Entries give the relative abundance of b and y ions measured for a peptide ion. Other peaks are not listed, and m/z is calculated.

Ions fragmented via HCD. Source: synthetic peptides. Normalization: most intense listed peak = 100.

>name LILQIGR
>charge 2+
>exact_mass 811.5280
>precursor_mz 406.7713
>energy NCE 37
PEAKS
175.119 | 20.00 y1
227.175 | 18.99 b2
232.140 | 11.00 y2
345.224 | 24.00 y3
473.283 | 29.00 y4
586.367 | 100.00 y5
699.451 | 13.00 y6

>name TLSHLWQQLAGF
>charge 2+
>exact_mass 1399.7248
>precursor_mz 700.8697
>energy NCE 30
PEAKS
166.086 | 81.01 y1
215.139 | 14.00 b2
223.108 | 85.99 y2
294.145 | 30.00 y3
302.171 | 1.00 b3
369.700 | 2.00 b6++
407.229 | 9.00 y4
433.730 | 31.01 b7++
439.230 | 12.00 b4
497.759 | 100.00 b8++
535.287 | 4.00 y5
552.314 | 40.99 b5
554.301 | 29.00 b9++
589.819 | 8.00 b10++
618.330 | 2.00 b11++
663.346 | 3.00 y6
738.393 | 29.00 b6
866.452 | 45.00 b7
994.510 | 93.99 b8
1107.595 | 35.01 b9
1178.632 | 16.00 b10
1235.653 | 7.00 b11

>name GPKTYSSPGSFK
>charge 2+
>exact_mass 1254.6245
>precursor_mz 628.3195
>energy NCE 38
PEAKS
147.113 | 18.99 y1
155.081 | 42.99 b2
283.176 | 21.00 b3
294.181 | 22.00 y2
381.213 | 13.00 y3
384.224 | 14.00 b4
438.235 | 10.00 y4
535.287 | 100.00 y5
547.287 | 4.00 b5
551.282 | 4.00 y10++
622.320 | 24.00 y6
709.352 | 27.00 y7
721.352 | 6.00 b7
872.415 | 30.00 y8
962.458 | 1.00 b10
973.463 | 36.01 y9
1101.557 | 12.00 y10

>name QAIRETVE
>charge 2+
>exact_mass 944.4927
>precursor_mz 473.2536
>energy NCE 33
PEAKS
148.060 | 100.00 y1
200.103 | 10.00 b2
247.129 | 16.00 y2
350.193 | 3.00 b6++
399.727 | 13.00 b7++
469.288 | 2.00 b4
598.331 | 5.00 b5
633.320 | 20.00 y5
699.378 | 33.01 b6
746.404 | 70.02 y6
798.447 | 17.00 b7
817.441 | 52.98 y7

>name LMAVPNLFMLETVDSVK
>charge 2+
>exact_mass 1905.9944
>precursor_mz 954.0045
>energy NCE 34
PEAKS
147.113 | 11.29 y1
245.132 | 100.00 b2
316.169 | 85.45 b3
333.213 | 5.34 y3
415.237 | 3.21 b4
448.240 | 8.28 y4
547.309 | 5.22 y5
648.356 | 11.89 y6
777.399 | 6.67 y7
890.483 | 10.48 y8
1021.523 | 8.71 y9
1168.592 | 8.80 y10
1259.653 | 22.51 b11
1492.772 | 9.74 y13

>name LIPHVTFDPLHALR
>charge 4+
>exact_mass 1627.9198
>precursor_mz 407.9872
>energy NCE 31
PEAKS
175.119 | 15.00 y1
227.175 | 15.00 b2
248.653 | 72.02 y4++
288.203 | 8.00 y2
305.195 | 10.00 y5++
353.722 | 100.00 y6++
359.240 | 49.00 y3
411.235 | 14.00 y7++
435.907 | 43.99 y11+++
461.287 | 1.00 b4
462.253 | 3.00 b8++
468.258 | 31.01 y12+++
484.769 | 11.00 y8++
496.299 | 87.99 y4
505.953 | 1.00 y13+++
535.293 | 23.00 y9++
584.827 | 16.00 y10++
609.383 | 14.00 y5
653.357 | 6.00 y11++
706.436 | 38.99 y6
821.463 | 10.00 y7
968.531 | 7.00 y8
1069.579 | 7.00 y9